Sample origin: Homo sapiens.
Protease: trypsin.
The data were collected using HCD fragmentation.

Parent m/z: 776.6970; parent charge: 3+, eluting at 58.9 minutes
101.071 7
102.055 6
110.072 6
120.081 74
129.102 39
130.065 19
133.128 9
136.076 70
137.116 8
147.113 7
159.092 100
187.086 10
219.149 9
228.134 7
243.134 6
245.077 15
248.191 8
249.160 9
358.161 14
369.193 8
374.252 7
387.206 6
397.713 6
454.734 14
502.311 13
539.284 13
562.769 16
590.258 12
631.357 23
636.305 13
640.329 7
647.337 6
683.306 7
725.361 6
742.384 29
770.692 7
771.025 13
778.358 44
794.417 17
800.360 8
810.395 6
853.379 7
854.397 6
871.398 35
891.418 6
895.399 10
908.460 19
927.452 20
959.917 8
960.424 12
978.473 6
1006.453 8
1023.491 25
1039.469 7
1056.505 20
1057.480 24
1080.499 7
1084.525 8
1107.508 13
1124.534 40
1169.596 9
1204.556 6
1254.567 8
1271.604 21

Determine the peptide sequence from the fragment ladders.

A neutral mass of 2327.069 Da follows from the precursor at m/z 776.6970 with charge 3+.

The y series goes from the C-terminus, and its starting value is water plus a proton (19.018):
y1 147.113: +128.095 = K
y3 374.252: +227.139 = tentatively A + R, or L/I + N, or Q + V, order unknown
y4 502.311: +128.059 = Q
y5 631.357: +129.046 = E
y6 794.417: +163.060 = Y
y7 908.460: +114.043 = N
y8 1023.491: +115.031 = D
y9 1124.534: +101.043 = T
y10 1271.604: +147.070 = F
Last y ion to whole peptide (MH+): 1056.47 = a gap that this step does not resolve

In the b series, reading runs from the N-terminus and begins at a proton (1.007):
b? 539.284: +538.277 = a gap that this step does not resolve
b? 640.329: +101.045 = T
b? 800.360: +160.031 = C(+57.02)
b? 871.398: +71.038 = A
b? 1057.480: +186.082 = W
b? 1204.556: +147.076 = F

These steps get as far as (538.277 Da)TC[Carbamidomethyl]AWFTDNYEQ(227.139 Da)K, leaving the gaps open.

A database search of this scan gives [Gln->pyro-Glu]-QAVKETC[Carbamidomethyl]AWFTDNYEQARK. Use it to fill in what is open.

The gap of 538.277 is [Gln->pyro-Glu]-QAVKE, calculated 538.275.
The gap of 227.139 is AR, calculated 227.138.
Whole peptide: calculated 2327.064 Da, measured 2327.069.

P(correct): 0.99
Fragment annotation:
  159.092 immonium W
  120.081 immonium F
  136.076 immonium Y
  1124.534 y9
  129.102 y1-H2O
  871.398 b8
  1023.491 y8
  1057.480 b9
  631.357 y5
  1271.604 y10
  908.460 y7
  794.417 y6
  562.769 y9^2+
  454.734 y7^2+
  636.305 y10^2+
  539.284 b5
  1107.508 y9-NH3
  502.311 y4
  771.025 precursor-NH3^3+
  960.424 y15^2+ 13C
  895.399 y14^2+
  959.917 y15^2+
  1006.453 y8-NH3
  800.360 b7
  1254.567 y10-NH3
  640.329 b6
  853.379 b8-H2O
  101.071 immonium Q
  147.113 y1
  770.692 precursor-H2O^3+
  1039.469 b9-H2O
  374.252 y3
  102.055 immonium E
  397.713 y6^2+
  1204.556 b10